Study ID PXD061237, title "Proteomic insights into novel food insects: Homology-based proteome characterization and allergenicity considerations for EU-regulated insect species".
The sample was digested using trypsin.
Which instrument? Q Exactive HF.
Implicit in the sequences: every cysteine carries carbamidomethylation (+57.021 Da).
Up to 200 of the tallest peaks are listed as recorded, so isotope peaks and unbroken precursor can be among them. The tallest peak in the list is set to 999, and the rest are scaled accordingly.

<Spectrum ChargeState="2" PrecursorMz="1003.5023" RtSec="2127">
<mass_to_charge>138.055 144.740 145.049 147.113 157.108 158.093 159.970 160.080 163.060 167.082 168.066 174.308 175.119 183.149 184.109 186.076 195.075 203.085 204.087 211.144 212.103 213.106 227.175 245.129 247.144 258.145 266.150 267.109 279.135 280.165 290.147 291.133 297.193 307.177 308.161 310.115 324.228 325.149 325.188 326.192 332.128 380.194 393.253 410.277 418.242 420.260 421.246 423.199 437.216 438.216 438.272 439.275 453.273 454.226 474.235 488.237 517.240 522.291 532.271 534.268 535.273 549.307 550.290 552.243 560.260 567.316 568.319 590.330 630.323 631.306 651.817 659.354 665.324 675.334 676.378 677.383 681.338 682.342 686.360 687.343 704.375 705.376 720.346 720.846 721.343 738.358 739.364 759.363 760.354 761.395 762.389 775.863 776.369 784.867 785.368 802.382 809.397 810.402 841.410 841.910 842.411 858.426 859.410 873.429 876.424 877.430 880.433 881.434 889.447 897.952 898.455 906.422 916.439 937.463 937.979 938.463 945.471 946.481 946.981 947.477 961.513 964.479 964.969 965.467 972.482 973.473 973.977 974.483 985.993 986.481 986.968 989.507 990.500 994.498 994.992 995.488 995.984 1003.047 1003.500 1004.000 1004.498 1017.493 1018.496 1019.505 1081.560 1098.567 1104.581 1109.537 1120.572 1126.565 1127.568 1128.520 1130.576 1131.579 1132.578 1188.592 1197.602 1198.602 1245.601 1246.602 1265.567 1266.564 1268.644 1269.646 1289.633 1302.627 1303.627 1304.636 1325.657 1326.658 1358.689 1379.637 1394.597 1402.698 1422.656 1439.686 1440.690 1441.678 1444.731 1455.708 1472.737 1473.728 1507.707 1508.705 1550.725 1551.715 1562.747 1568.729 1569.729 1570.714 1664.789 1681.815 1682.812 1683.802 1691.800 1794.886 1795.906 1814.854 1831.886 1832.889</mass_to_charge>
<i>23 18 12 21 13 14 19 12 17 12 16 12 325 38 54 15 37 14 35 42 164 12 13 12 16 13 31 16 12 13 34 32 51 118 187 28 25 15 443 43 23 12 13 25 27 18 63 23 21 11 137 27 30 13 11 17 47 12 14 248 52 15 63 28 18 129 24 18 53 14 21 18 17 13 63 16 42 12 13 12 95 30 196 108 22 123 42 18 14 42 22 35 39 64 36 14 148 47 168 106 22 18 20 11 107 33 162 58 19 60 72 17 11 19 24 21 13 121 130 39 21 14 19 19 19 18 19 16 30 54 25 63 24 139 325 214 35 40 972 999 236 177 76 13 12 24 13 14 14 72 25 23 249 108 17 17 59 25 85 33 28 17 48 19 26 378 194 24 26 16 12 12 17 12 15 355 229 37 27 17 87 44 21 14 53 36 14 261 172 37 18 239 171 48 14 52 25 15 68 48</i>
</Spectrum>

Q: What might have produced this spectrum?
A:
1. NPILEHGDLHAAGFPFDR [almost certain, 99%]

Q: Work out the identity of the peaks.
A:
175.12	y1
290.15	y2
437.22	y3
534.27	y4
681.34	y5
738.36	y6
809.40	y7
880.43	y8
1017.49	y9
1130.58	y10
1245.60	y11
1302.63	y12
651.82	y12(2+)
1439.69	y13
720.35	y13(2+)
1568.73	y14
784.87	y14(2+)
1681.82	y15
841.41	y15(2+)
1794.89	y16
897.95	y16(2+)
946.48	y17(2+)
212.10	b2
325.19	b3
438.27	b4
567.32	b5
704.38	b6
761.40	b7
876.42	b8
989.51	b9
1126.57	b10
1197.60	b11
1268.64	b12
1325.66	b13
1472.74	b14
1831.89	b17
916.44	b17(2+)
157.11	y1-H2O
158.09	y1-NH3
517.24	y4-NH3
1422.66	y13-NH3
1550.73	y14-H2O
775.86	y14-H2O(2+)
1664.79	y15-NH3
889.45	y16-NH3(2+)
195.08	b2-NH3
307.18	b3-H2O
308.16	b3-NH3
420.26	b4-H2O
421.25	b4-NH3
549.31	b5-H2O
550.29	b5-NH3
686.36	b6-H2O
687.34	b6-NH3
972.48	b9-NH3
1109.54	b10-NH3
1455.71	b14-NH3
1814.85	b17-NH3
184.11	a2
297.19	a3
410.28	a4
676.38	a6
961.51	a9
1098.57	a10
1444.73	a14
994.50	precursor-H2O(2+)
994.99	precursor-NH3(2+)
1003.50	precursor(2+)
183.15	PI-CO internal
211.14	PI internal
227.18	IL internal
245.13	FP internal
267.11	EH internal
310.12	HGD internal
324.23	PIL internal
380.19	LEH internal
423.20	HGDL internal
453.27	PILE internal
590.33	PILEH internal
213.11	b2 13C
326.19	b3 13C
438.22	y3 13C
439.28	b4 13C
535.27	y4 13C
568.32	b5 13C
677.38	a6 13C
682.34	y5 13C
705.38	b6 13C
720.85	y13(2+) 13C
721.34	y13(2+) 13C2
739.36	y6 13C
776.37	y14-H2O(2+) 13C
785.37	y14(2+) 13C
810.40	y7 13C
841.91	y15(2+) 13C
842.41	y15(2+) 13C2
877.43	b8 13C
881.43	y8 13C
898.46	y16(2+) 13C
946.98	y17(2+) 13C
947.48	y17(2+) 13C2
995.49	precursor-NH3(2+) 13C
995.98	precursor-NH3(2+) 13C2
1004.00	precursor(2+) 13C
1004.50	precursor(2+) 13C2
1018.50	y9 13C
1019.51	y9 13C2
1127.57	b10 13C
1131.58	y10 13C
1132.58	y10 13C2
1198.60	b11 13C
1246.60	y11 13C
1269.65	b12 13C
1303.63	y12 13C
1304.64	y12 13C2
1326.66	b13 13C
1440.69	y13 13C
1473.73	b14 13C
1551.72	y14-H2O 13C
1569.73	y14 13C
1682.81	y15 13C
1683.80	y15 13C2
1832.89	b17 13C